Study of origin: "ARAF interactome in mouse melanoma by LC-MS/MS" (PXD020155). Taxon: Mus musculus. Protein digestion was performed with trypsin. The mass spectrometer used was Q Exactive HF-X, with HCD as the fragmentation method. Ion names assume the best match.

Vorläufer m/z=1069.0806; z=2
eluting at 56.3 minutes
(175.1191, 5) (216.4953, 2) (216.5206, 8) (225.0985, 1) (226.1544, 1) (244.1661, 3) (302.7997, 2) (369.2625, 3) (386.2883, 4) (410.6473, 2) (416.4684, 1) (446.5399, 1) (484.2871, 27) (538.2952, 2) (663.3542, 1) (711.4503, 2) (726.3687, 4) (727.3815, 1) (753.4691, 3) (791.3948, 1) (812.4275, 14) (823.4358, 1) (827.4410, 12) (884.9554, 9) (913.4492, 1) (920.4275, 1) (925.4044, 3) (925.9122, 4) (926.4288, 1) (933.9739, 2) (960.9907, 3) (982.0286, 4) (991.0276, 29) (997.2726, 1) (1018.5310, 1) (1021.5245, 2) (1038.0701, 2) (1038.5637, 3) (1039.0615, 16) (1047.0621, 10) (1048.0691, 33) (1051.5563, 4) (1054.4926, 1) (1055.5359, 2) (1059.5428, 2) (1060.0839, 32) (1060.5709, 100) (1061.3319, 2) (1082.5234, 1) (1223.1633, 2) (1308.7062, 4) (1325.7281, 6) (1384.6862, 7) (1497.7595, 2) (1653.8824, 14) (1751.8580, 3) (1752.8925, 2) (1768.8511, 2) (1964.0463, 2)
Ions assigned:
* 1060.5709 = precursor-NH3++
* 1060.0839 = precursor-H2O++
* 484.2871 = b4
* 1653.8824 = y14
* 812.4275 = y6
* 827.4410 = y14++
* 884.9554 = y15++
* 1384.6862 = y12
* 1325.7281 = b12
* 175.1191 = y1
* 1308.7062 = b12-NH3
* 982.0286 = b17++
* 369.2625 = b3
* 753.4691 = b6
* 1751.8580 = y15-NH3
Plausible peptides:
1) IVRDIRPGAAFEPTYIYR - high
Precursor error: -0.6 ppm
Bond coverage: 5 of 17
Protein: Ubiquitin carboxyl-terminal hydrolase 10 (Usp10, P52479)
Taxon: Mus musculus
Neutral mass: 2136.147 Da